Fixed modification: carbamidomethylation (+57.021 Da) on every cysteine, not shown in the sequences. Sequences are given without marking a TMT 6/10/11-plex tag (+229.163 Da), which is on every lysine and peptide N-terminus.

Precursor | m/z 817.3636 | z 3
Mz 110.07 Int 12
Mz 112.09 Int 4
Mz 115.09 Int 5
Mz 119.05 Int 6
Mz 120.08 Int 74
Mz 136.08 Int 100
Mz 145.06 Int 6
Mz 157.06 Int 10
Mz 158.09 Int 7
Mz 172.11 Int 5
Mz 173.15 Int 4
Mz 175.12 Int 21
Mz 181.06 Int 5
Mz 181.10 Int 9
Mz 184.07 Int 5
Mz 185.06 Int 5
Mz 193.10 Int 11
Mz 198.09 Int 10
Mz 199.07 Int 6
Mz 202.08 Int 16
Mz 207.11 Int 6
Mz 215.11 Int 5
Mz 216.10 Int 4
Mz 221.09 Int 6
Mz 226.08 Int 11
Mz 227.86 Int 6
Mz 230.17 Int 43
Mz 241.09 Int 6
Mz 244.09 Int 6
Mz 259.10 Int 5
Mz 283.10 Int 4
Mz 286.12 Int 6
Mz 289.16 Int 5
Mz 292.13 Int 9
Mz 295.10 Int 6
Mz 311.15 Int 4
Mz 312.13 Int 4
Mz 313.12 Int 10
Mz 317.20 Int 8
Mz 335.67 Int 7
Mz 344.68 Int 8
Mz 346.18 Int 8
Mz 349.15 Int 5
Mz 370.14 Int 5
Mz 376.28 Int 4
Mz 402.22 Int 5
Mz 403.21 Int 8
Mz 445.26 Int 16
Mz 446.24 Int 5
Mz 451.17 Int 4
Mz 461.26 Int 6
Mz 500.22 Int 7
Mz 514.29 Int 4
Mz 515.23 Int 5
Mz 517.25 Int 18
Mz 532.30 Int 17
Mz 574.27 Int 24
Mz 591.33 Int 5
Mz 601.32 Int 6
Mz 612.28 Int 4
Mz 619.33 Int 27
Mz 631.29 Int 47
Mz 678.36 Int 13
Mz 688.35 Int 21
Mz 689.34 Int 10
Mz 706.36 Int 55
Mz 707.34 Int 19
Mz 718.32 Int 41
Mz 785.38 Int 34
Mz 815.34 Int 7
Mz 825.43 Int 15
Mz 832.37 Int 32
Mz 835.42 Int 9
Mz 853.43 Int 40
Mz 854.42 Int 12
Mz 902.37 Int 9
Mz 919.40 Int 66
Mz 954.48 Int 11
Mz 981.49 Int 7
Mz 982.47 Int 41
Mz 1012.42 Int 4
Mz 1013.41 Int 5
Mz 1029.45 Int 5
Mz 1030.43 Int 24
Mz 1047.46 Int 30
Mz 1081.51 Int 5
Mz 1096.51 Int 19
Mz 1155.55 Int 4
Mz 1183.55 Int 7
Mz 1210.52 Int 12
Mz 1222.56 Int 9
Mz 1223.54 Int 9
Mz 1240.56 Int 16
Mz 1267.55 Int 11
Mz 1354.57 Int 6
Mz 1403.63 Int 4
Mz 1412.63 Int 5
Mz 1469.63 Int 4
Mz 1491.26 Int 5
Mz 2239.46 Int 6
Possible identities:
1. SQSSSFQ(+0.98)NSGYQSNSGGGGGGGGR, 0.65
2. SQSSSFQN(+0.98)SGYQSNSGGGGGGGGR, 0.30
The doubt is over which residue is modified.
Species: Drosophila melanogaster; Measured neutral mass: 2449.069 Da
Peak annotations, taking the likeliest candidate: 136.08 imm. Y; 120.08 imm. F; 919.40 y(12); 706.36 b(5); 631.29 y(9); 230.17 tag ion; 718.32 y(10); 982.47 b(7); 853.43 b(6); 832.37 y(11); 1047.46 y(13); 619.33 b(4); 1030.43 y(13)-NH3; 574.27 y(8); 175.12 y(1); 688.35 b(5)-H2O; 1096.51 b(8); 517.25 y(7); 532.30 b(3); 202.08 internal NS; 1240.56 b(10); 445.26 b(2); 825.43 a(6); 678.36 a(5); 1210.52 y(14); 193.10 internal GY-CO; 954.48 a(7); 1267.55 y(15); 198.09 internal QS-H2O; 689.34 b(5)-NH3; 1223.54 b(10)-NH3; 835.42 b(6)-H2O; 902.37 y(12)-NH3; 1222.56 b(10)-H2O; 292.13 internal YQ; 317.20 b(1); 346.18 y(4); 403.21 y(5); 500.22 y(7)-NH3; 815.34 y(11)-NH3; 1183.55 b(9); 158.09 y(1)-NH3; 244.09 internal Q(+0.98)N; 601.32 b(4)-H2O; 145.06 internal SG; 221.09 internal GY; 1354.57 y(16); 241.09 internal NSG-H2O; 515.23 y(13)-H2O++; 591.33 a(4); 215.11 y(2)-NH3; 184.07 internal NS-H2O; 1029.45 y(13)-H2O; 289.16 y(3); 259.10 internal NSG; 349.15 internal GYQ; 216.10 internal QS; 112.09 imm. R-NH3; 1155.55 a(9); 1403.63 b(11); 514.29 b(3)-H2O

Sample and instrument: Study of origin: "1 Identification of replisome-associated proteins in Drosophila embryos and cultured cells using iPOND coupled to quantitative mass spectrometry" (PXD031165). Organism(s): Drosophila melanogaster. Sample details: extract: iPOND streptavidin pull-down of EdU-labelled nascent chromatin; multiplexed conditions: EdU pulse and thymidine chase replicates. The enzyme used for digestion was trypsin. Fragmentation by HCD.